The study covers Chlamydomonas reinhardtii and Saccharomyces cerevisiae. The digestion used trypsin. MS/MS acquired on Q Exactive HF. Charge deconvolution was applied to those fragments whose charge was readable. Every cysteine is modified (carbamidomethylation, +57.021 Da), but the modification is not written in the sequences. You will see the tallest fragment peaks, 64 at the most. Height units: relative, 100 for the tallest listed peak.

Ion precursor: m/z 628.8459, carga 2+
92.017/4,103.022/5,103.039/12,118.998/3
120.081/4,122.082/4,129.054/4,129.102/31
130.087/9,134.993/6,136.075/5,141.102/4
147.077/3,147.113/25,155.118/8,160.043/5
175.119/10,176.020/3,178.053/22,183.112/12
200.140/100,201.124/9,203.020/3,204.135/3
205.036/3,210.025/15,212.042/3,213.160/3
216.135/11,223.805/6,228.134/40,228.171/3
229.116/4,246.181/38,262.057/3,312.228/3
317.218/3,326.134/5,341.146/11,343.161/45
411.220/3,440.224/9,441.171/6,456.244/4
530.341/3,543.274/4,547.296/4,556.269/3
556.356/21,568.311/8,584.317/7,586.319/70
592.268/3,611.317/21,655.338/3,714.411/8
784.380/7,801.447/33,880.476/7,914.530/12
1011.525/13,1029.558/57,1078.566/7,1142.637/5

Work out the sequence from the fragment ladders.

The neutral mass of the precursor (m/z 628.8459, 2+) is 1255.677 Da.

In the y series, reading runs from the C-terminus and begins at water plus a proton (19.018):
y1 147.113: +128.095 = K
y2 246.181: +99.068 = V
y ion 586.319: +340.138 = an unresolved gap
y ion 714.411: +128.092 = K
y ion 801.447: +87.036 = S
y ion 914.530: +113.083 = L/I
y ion 1029.558: +115.028 = D
y ion 1142.637: +113.079 = L/I
Mass difference, last y ion to MH+: 114.05 = N

Stepping through the b ions from the N-terminus, beginning from a proton (1.007):
b2 228.134: +227.127 = perhaps A + R, or L/I + N, or Q + V (order unknown)
b3 343.161: +115.027 = D
b4 456.244: +113.083 = L/I
b5 543.274: +87.030 = S

That gives NLDLSK[gap 340.138]VK; these steps do not settle the rest. L = Leu or Ile.

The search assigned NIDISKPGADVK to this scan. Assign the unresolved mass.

Gap 340.138 -> PGAD (340.138)
The whole peptide comes to 1255.677 Da, against 1255.677 measured.

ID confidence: 99%
Ion assignments:
200.14: a2
586.32: y6
1029.56: y10
343.16: b3
228.13: b2
246.18: y2
801.45: y8
129.10: y1-18
147.11: y1
914.53: y9
183.11: internal IS-18
341.15: internal PGAD
216.14: internal SK
130.09: y1-17
201.12: internal IS
714.41: y7
568.31: y6-18
326.13: b3-17
1142.64: y11
456.24: b4
543.27: b5
229.12: internal ID
228.17: y2-18